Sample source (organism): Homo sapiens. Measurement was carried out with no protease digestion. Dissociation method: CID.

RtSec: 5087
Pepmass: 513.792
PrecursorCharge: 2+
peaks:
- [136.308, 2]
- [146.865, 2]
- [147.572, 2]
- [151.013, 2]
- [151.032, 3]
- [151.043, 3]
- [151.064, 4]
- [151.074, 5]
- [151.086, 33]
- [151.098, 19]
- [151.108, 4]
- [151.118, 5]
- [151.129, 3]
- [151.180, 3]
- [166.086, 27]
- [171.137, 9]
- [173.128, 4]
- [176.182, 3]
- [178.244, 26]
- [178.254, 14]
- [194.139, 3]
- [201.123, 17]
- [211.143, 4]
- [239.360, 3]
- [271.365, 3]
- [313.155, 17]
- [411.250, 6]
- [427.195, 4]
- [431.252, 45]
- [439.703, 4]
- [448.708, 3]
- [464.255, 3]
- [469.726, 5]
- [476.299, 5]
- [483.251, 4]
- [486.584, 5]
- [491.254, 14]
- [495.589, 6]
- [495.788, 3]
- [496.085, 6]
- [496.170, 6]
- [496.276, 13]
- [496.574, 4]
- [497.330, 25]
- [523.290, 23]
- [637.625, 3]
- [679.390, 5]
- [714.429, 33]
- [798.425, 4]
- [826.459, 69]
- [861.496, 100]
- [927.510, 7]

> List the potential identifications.
VTFRPLFF
Certainty: confident, 99%
Lower-ranked matches: none in contention

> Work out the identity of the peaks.
861.496: b7
826.459: y6
431.252: b7++
714.429: b6
166.086: y1
523.290: y4
313.155: y2
201.123: b2
927.510: y7
679.390: y5
211.143: internal PL
173.128: a2
464.255: y7++

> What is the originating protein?
HEAT repeat-containing protein 1 (HEATR1, Q9H583), residues 1910 to 1917.

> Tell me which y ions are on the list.
y1, y2, y4, y5, y6 and y7.